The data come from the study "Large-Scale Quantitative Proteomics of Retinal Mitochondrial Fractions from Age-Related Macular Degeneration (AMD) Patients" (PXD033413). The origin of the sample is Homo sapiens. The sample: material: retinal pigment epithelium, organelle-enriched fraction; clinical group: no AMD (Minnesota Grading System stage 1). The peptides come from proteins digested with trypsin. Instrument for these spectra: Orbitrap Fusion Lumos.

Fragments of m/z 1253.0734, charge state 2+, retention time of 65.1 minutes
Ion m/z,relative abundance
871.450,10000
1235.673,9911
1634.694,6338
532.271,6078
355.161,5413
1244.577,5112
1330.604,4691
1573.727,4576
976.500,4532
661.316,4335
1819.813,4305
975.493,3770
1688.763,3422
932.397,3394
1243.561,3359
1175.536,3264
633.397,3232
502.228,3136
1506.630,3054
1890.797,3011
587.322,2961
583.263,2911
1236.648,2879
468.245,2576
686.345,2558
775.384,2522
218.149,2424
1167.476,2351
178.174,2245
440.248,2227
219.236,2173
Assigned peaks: 871.45: y8+ | 1634.69: b14+ | 532.27: y5+ | 355.16: b3+ | 1244.58: prec-NH3++ | 1330.60: y12+ | 1573.73: y14+ | 661.32: y6+ | 1819.81: y16+ | 1688.76: y15+ | 1243.56: y11+ | 1175.54: b10+ | 468.25: b4+ | 686.35: b6+ | 218.15: y2+ | 440.25: a4+
Best match: [-17.0265]-QKDIFAMDDKSENEPIENEAAK
Probability correct: 99%
Close rivals: none
Modifications: cyclisation to pyroglutamate on the N-terminus | Theoretical neutral mass: 2504.1377 Da | Intensity explained: 58% | Bond coverage: 11 of 21 | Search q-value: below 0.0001 | From protein: Succinate--CoA ligase [GDP-forming] subunit beta, mitochondrial (SUCLG2, Q96I99) | Location: 270-291 | Measured neutral mass: 2504.132 Da | Residues whose order the peaks leave open: Q1-D3, F5-A6, D9-K10, E12-E14, P15-I16, N18-A20, A21-K22